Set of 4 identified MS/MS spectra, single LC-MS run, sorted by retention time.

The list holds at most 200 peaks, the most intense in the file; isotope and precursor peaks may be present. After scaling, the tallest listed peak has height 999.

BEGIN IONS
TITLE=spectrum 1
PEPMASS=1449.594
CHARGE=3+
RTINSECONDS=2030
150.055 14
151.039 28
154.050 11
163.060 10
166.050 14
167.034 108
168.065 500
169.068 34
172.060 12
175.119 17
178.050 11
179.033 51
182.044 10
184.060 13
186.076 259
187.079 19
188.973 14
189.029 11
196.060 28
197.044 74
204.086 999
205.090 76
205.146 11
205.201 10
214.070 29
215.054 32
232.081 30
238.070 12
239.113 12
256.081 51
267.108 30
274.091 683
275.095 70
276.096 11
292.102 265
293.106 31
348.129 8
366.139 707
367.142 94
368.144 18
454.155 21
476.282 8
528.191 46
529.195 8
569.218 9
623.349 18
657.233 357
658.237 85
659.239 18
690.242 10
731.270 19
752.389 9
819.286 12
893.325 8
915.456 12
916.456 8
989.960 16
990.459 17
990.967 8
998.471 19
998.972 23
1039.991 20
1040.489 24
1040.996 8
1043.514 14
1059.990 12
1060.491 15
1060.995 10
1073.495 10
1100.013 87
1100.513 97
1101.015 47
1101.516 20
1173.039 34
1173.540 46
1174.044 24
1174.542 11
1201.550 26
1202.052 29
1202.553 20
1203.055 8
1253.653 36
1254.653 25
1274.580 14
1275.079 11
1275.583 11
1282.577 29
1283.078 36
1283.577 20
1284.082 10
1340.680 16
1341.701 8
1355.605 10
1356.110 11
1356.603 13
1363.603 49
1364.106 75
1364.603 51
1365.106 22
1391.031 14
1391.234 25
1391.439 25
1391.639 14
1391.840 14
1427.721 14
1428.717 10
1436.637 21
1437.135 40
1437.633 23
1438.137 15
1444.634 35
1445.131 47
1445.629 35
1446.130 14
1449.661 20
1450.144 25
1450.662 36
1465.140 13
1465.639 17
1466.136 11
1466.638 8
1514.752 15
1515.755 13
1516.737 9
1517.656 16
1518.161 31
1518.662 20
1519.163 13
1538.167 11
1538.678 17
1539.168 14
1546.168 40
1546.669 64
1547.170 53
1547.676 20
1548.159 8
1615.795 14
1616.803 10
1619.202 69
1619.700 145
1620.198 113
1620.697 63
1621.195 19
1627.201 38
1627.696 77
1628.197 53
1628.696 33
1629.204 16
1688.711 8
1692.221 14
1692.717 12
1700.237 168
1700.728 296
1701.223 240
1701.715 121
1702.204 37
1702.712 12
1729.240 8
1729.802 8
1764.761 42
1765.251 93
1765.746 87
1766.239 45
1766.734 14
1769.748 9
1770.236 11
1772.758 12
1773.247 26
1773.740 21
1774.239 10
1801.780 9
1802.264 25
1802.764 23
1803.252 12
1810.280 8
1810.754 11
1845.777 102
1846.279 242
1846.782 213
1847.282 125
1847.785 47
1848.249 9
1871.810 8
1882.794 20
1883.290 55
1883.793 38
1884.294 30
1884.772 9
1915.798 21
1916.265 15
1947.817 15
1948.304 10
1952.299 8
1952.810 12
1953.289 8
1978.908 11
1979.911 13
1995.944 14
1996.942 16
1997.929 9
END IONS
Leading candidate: HEN(HexNAc4Hex5Fuc1NeuAc2)TSSSPIQYEFSLTR (highly likely)
PTMs: an N-glycan of composition HexNAc4Hex5Fuc1NeuAc2 on N3
Monoisotopic mass: 4345.7637 Da
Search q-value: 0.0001
Marked peaks: 168.065 -> oxonium HexNAc-2H2O; 169.068 -> oxonium HexNAc-2H2O iso1; 175.119 -> y1; 186.076 -> oxonium HexNAc-H2O; 187.079 -> oxonium HexNAc-H2O iso1; 204.086 -> oxonium HexNAc; 205.090 -> oxonium HexNAc iso1; 239.113 -> a2; 267.108 -> b2; 274.091 -> oxonium NeuAc-H2O; 275.095 -> oxonium NeuAc-H2O iso1; 276.096 -> oxonium NeuAc-H2O iso2; 292.102 -> oxonium NeuAc; 293.106 -> oxonium NeuAc iso1; 366.139 -> oxonium HexHexNAc; 367.142 -> oxonium HexHexNAc iso1; 368.144 -> oxonium HexHexNAc iso2; 528.191 -> oxonium Hex2HexNAc; 529.195 -> oxonium Hex2HexNAc iso1; 623.349 -> y5; 657.233 -> oxonium HexHexNAcNeuAc; 658.237 -> oxonium HexHexNAcNeuAc iso1; 659.239 -> oxonium HexHexNAcNeuAc iso2; 915.456 -> y7; 916.456 -> y7 iso1; 998.471 -> Y0²⁺; 998.972 -> Y0²⁺ iso1; 1043.514 -> y8; 1100.013 -> Y1²⁺; 1100.513 -> Y1²⁺ iso1; 1101.015 -> Y1²⁺ iso2; 1101.516 -> Y1²⁺ iso3; 1173.039 -> Y1+Fuc²⁺; 1173.540 -> Y1+Fuc²⁺ iso1; 1174.044 -> Y1+Fuc²⁺ iso2; 1174.542 -> Y1+Fuc²⁺ iso3; 1201.550 -> Y2²⁺; 1202.052 -> Y2²⁺ iso1; 1202.553 -> Y2²⁺ iso2; 1203.055 -> Y2²⁺ iso3; 1253.653 -> y10; 1254.653 -> y10 iso1; 1274.580 -> Y2+Fuc²⁺; 1275.079 -> Y2+Fuc²⁺ iso1; 1275.583 -> Y2+Fuc²⁺ iso2; 1282.577 -> Y3²⁺; 1283.078 -> Y3²⁺ iso1; 1283.577 -> Y3²⁺ iso2; 1284.082 -> Y3²⁺ iso3; 1340.680 -> y11; 1363.603 -> Y4²⁺; 1364.106 -> Y4²⁺ iso1; 1364.603 -> Y4²⁺ iso2; 1365.106 -> Y4²⁺ iso3; 1427.721 -> y12; 1428.717 -> y12 iso1; 1444.634 -> Y5²⁺; 1445.131 -> Y5²⁺ iso1; 1445.629 -> Y5²⁺ iso2; 1446.130 -> Y5²⁺ iso3; 1514.752 -> y13; 1515.755 -> y13 iso1; 1615.795 -> y14; 1616.803 -> y14 iso1; 1995.944 -> Y0; 1996.942 -> Y0 iso1; 1997.929 -> Y0 iso2

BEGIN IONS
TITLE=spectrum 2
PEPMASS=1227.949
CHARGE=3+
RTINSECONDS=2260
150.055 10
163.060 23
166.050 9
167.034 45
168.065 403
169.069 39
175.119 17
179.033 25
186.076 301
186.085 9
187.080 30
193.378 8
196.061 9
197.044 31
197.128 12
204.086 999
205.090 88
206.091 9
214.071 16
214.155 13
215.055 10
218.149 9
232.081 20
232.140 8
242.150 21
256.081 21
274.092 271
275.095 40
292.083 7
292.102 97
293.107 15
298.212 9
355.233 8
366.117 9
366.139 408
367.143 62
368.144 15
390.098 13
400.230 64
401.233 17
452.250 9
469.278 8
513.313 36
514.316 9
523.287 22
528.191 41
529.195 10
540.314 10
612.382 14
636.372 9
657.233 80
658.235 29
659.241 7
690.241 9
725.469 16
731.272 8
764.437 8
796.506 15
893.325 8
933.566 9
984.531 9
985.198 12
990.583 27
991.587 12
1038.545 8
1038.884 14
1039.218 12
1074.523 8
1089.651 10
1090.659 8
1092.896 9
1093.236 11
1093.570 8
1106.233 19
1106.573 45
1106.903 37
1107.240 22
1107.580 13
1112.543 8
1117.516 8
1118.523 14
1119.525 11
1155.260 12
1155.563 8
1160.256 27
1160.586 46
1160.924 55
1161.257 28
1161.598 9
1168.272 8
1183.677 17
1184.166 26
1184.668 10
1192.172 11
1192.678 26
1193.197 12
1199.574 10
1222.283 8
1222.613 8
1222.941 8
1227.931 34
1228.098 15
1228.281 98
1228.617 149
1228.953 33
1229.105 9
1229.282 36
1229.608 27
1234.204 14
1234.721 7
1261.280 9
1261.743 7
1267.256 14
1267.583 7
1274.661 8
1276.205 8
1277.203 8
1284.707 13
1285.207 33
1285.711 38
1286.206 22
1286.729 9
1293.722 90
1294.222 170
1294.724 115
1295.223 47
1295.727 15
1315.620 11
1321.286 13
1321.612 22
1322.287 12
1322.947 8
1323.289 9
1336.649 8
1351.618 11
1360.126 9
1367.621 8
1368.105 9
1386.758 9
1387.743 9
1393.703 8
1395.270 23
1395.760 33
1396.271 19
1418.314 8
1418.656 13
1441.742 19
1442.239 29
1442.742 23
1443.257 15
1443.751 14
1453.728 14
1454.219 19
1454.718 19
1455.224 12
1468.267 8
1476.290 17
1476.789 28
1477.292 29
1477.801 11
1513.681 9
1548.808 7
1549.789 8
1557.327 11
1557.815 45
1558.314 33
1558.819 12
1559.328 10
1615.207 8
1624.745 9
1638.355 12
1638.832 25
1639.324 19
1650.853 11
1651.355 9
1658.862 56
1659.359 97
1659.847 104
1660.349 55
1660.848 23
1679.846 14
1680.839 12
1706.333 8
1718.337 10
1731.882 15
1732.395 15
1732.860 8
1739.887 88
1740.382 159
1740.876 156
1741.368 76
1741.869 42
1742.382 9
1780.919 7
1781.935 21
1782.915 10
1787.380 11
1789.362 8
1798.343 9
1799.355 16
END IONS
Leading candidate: QLINALQINNTAVGHALVLPAGR carrying about 1298 Da of N-glycan of unsettled composition (highly likely)
Marked peaks: 168.065 -> oxonium HexNAc-2H2O; 169.069 -> oxonium HexNAc-2H2O iso1; 175.119 -> y1; 186.076 -> oxonium HexNAc-H2O; 187.080 -> oxonium HexNAc-H2O iso1; 204.086 -> oxonium HexNAc; 205.090 -> oxonium HexNAc iso1; 206.091 -> oxonium HexNAc iso2; 214.155 -> a2; 242.150 -> b2; 355.233 -> internal LQI; 366.139 -> oxonium HexHexNAc; 367.143 -> oxonium HexHexNAc iso1; 368.144 -> oxonium HexHexNAc iso2; 400.230 -> y4; 401.233 -> y4 iso1; 469.278 -> internal LQIN; 513.313 -> y5; 514.316 -> y5 iso1; 523.287 -> b5-NH3; 528.191 -> oxonium Hex2HexNAc; 529.195 -> oxonium Hex2HexNAc iso1; 540.314 -> b5; 612.382 -> y6; 725.469 -> y7; 796.506 -> y8; 990.583 -> y10; 991.587 -> y10 iso1; 1192.172 -> Y0²⁺; 1192.678 -> Y0²⁺ iso1; 1293.722 -> Y1²⁺; 1294.222 -> Y1²⁺ iso1; 1294.724 -> Y1²⁺ iso2; 1295.223 -> Y1²⁺ iso3; 1395.270 -> Y2²⁺; 1395.760 -> Y2²⁺ iso1; 1396.271 -> Y2²⁺ iso2; 1476.290 -> Y3²⁺; 1476.789 -> Y3²⁺ iso1; 1477.292 -> Y3²⁺ iso2; 1477.801 -> Y3²⁺ iso3; 1557.327 -> Y4²⁺

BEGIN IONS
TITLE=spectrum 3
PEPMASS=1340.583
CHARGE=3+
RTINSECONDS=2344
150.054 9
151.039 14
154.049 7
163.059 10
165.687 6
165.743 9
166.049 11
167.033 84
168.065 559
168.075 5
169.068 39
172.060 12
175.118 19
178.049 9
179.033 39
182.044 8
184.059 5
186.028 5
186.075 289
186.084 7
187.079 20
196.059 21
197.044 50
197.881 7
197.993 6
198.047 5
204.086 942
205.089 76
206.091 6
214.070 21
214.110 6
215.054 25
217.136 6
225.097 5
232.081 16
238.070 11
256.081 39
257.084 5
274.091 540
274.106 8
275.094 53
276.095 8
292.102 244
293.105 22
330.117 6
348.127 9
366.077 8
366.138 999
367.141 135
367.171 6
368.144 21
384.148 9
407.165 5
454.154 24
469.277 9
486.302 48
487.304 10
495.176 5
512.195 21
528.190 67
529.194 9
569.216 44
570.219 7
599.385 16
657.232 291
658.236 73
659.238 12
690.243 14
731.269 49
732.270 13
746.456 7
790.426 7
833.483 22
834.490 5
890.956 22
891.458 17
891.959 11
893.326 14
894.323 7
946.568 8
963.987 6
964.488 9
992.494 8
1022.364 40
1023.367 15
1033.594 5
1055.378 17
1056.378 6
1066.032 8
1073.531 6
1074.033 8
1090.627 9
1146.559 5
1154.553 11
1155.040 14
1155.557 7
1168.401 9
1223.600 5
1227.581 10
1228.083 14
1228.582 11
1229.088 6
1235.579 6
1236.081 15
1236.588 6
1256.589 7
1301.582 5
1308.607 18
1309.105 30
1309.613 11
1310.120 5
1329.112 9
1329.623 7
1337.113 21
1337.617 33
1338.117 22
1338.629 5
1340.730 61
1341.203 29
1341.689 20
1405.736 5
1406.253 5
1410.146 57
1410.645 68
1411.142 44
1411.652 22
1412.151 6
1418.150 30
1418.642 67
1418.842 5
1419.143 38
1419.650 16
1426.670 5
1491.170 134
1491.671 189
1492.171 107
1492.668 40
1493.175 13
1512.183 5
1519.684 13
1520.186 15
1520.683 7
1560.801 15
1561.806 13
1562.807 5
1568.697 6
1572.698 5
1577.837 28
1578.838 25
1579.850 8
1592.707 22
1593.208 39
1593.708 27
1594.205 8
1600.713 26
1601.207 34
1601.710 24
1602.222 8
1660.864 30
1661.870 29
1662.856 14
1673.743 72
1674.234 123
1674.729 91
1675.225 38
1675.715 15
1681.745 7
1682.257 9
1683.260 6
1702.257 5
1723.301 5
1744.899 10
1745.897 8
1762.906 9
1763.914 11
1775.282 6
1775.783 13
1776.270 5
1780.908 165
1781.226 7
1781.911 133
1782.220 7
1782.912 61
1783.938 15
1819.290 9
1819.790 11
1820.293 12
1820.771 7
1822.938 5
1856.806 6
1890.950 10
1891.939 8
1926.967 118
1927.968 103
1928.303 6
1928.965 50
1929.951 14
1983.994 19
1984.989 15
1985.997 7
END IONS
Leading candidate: MIENGSLSFLPTLR plus an N-glycan near 2442 Da; its composition is open (highly likely)
Marked peaks: 168.065 -> oxonium HexNAc-2H2O; 169.068 -> oxonium HexNAc-2H2O iso1; 175.118 -> y1; 186.075 -> oxonium HexNAc-H2O; 187.079 -> oxonium HexNAc-H2O iso1; 204.086 -> oxonium HexNAc; 205.089 -> oxonium HexNAc iso1; 206.091 -> oxonium HexNAc iso2; 366.138 -> oxonium HexHexNAc; 367.141 -> oxonium HexHexNAc iso1; 368.144 -> oxonium HexHexNAc iso2; 486.302 -> y4; 487.304 -> y4 iso1; 512.195 -> oxonium HexHexNAcFuc; 528.190 -> oxonium Hex2HexNAc; 529.194 -> oxonium Hex2HexNAc iso1; 599.385 -> y5; 833.483 -> y7; 834.490 -> y7 iso1; 890.956 -> Y1²⁺; 891.458 -> Y1²⁺ iso1; 891.959 -> Y1²⁺ iso2; 1154.553 -> Y4²⁺; 1577.837 -> Y0; 1578.838 -> Y0 iso1; 1579.850 -> Y0 iso2; 1780.908 -> Y1; 1781.911 -> Y1 iso1; 1782.912 -> Y1 iso2; 1926.967 -> Y1+Fuc; 1927.968 -> Y1+Fuc iso1; 1928.965 -> Y1+Fuc iso2; 1983.994 -> Y2; 1984.989 -> Y2 iso1; 1985.997 -> Y2 iso2

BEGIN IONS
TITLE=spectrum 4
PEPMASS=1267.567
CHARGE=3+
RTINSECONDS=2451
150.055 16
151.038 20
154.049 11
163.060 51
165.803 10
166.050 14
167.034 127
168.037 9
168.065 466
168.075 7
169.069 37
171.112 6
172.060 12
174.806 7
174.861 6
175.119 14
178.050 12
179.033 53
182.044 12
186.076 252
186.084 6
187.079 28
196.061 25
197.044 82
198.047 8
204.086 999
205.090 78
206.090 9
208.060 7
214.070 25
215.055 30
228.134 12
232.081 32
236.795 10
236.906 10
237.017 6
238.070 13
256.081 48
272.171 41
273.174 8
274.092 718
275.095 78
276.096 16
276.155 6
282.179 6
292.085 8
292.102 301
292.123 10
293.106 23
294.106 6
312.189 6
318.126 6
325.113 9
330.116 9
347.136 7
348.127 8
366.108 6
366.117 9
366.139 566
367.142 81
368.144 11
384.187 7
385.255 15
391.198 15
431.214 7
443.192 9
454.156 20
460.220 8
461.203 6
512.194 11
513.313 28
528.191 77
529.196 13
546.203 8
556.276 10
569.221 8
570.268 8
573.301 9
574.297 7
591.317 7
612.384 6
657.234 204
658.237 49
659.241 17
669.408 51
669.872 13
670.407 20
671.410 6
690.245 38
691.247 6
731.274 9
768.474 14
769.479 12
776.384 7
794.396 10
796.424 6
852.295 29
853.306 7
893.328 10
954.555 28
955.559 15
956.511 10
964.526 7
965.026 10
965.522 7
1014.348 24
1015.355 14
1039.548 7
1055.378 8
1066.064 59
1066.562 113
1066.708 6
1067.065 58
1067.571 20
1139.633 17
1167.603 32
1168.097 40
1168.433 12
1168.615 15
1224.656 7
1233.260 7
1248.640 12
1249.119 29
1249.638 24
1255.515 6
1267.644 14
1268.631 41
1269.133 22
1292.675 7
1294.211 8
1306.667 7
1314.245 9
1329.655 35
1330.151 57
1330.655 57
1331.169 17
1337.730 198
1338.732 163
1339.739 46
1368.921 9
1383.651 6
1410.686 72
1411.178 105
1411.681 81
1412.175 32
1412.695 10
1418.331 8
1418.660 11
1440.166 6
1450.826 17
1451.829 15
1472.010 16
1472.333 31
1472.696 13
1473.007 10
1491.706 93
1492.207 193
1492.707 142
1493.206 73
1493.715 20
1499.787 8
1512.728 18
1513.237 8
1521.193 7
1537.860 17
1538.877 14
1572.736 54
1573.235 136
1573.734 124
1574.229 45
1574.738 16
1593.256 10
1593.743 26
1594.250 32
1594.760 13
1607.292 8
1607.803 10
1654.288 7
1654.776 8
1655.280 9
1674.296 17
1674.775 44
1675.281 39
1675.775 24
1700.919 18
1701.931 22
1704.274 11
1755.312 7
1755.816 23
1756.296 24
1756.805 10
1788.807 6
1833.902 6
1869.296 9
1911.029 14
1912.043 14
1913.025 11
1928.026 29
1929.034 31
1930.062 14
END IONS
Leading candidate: LNYSLPTGQWVGVQLPR, glycosylated (about 1873 Da of glycan, composition uncertain) (highly likely)
Marked peaks: 168.065 -> oxonium HexNAc-2H2O; 169.069 -> oxonium HexNAc-2H2O iso1; 175.119 -> y1; 186.076 -> oxonium HexNAc-H2O; 187.079 -> oxonium HexNAc-H2O iso1; 204.086 -> oxonium HexNAc; 205.090 -> oxonium HexNAc iso1; 228.134 -> b2; 272.171 -> y2; 273.174 -> y2 iso1; 274.092 -> oxonium NeuAc-H2O; 275.095 -> oxonium NeuAc-H2O iso1; 276.096 -> oxonium NeuAc-H2O iso2; 292.102 -> oxonium NeuAc; 293.106 -> oxonium NeuAc iso1; 294.106 -> oxonium NeuAc iso2; 366.139 -> oxonium HexHexNAc; 367.142 -> oxonium HexHexNAc iso1; 368.144 -> oxonium HexHexNAc iso2; 384.187 -> internal PTGQ; 385.255 -> y3; 391.198 -> b3; 513.313 -> y4; 528.191 -> oxonium Hex2HexNAc; 529.196 -> oxonium Hex2HexNAc iso1; 570.268 -> internal PTGQW; 657.234 -> oxonium HexHexNAcNeuAc; 658.237 -> oxonium HexHexNAcNeuAc iso1; 659.241 -> oxonium HexHexNAcNeuAc iso2; 669.408 -> y6; 670.407 -> y6 iso1; 671.410 -> y6 iso2; 768.474 -> y7; 769.479 -> y7 iso1; 954.555 -> y8; 955.559 -> y8 iso1; 1066.064 -> Y1²⁺; 1066.562 -> Y1²⁺ iso1; 1067.065 -> Y1²⁺ iso2; 1067.571 -> Y1²⁺ iso3; 1139.633 -> y10; 1167.603 -> Y2²⁺; 1168.097 -> Y2²⁺ iso1; 1248.640 -> Y3²⁺; 1329.655 -> Y4²⁺; 1330.151 -> Y4²⁺ iso1; 1330.655 -> Y4²⁺ iso2; 1337.730 -> y12; 1338.732 -> y12 iso1; 1339.739 -> y12 iso2; 1410.686 -> Y5²⁺; 1411.178 -> Y5²⁺ iso1; 1411.681 -> Y5²⁺ iso2; 1412.175 -> Y5²⁺ iso3; 1450.826 -> y13; 1451.829 -> y13 iso1; 1537.860 -> y14; 1700.919 -> y15; 1701.931 -> y15 iso1; 1928.026 -> Y0; 1929.034 -> Y0 iso1

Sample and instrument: Tissue samples come in paired C and N pieces from nine donors (G2–G10), possibly cancer and adjacent normal tissue. Plasma and RB samples were processed in triplicate with additional pretreatment variants (SMSC, RPR). Peptides were produced with trypsin as the protease. Fragmentation was carried out by HCD.